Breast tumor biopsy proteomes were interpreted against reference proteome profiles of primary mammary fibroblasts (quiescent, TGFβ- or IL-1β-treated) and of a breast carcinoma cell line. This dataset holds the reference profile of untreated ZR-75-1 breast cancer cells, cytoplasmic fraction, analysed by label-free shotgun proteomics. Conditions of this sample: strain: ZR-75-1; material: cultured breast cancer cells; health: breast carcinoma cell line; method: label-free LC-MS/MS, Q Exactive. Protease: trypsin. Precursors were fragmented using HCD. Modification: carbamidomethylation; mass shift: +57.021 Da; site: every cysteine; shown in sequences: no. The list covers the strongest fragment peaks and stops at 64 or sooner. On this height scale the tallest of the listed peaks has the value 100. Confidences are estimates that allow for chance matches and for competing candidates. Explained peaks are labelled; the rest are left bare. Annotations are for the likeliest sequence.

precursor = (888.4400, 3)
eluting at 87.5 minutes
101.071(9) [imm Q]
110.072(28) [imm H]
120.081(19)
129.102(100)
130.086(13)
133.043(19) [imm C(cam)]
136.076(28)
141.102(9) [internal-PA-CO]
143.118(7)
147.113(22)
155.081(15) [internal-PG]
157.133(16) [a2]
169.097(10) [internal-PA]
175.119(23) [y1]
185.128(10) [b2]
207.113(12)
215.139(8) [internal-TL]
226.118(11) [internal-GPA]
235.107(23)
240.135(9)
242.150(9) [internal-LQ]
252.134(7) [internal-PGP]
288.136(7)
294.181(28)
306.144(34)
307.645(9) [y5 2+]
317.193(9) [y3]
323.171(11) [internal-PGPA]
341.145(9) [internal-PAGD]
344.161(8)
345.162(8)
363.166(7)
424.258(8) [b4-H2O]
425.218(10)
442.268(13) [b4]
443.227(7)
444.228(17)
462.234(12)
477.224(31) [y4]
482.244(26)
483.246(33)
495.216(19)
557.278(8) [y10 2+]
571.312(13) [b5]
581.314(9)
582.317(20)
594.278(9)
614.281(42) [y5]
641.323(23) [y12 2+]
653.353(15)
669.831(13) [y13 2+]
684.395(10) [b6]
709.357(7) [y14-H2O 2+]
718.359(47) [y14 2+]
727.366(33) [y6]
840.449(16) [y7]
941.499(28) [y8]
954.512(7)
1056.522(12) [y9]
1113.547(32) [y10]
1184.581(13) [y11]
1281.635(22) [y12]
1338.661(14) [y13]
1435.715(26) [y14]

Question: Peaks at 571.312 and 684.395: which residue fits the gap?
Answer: The spacing comes out at 113.083. That corresponds to leucine or isoleucine (L/I), residue mass 113.084.

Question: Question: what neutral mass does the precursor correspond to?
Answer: 2662.298 Da, the result of (m/z minus 1.00728) times 3.

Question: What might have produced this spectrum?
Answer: ALKEELQAAGGCPGPAGDTLLHCAAR
ID confidence: firm, 99%